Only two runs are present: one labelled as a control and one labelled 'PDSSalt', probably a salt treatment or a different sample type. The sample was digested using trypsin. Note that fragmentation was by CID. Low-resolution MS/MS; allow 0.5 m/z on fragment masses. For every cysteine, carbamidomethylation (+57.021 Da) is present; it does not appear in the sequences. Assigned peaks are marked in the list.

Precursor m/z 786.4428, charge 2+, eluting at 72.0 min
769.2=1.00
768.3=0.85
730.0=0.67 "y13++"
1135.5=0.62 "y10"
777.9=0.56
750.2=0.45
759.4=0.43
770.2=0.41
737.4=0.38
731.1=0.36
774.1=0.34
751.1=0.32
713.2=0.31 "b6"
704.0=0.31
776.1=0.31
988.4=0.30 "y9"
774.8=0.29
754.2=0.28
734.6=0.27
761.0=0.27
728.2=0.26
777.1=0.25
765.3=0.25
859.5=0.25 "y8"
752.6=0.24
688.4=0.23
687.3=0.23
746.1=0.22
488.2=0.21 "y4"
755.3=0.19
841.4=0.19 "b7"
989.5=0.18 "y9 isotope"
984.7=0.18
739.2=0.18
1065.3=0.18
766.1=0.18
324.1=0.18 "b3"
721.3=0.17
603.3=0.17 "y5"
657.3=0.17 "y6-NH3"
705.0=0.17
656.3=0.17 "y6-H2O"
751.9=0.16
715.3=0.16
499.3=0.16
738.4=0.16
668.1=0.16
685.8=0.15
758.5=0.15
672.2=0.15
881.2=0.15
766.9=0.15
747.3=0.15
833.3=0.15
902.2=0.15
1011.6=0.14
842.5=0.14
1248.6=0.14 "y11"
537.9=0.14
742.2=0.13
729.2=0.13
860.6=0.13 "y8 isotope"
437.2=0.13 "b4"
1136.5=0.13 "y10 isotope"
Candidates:
  IPLLFEQGADVITR | 0.99
Modifications: none
Molecular formula: C72H118N18O21
Mass error: -0.5 ppm
Share of listed intensity explained: 24%
Bond coverage: 8 of 13
Order taken from the database: P2-L3, G8-A9, V11-R14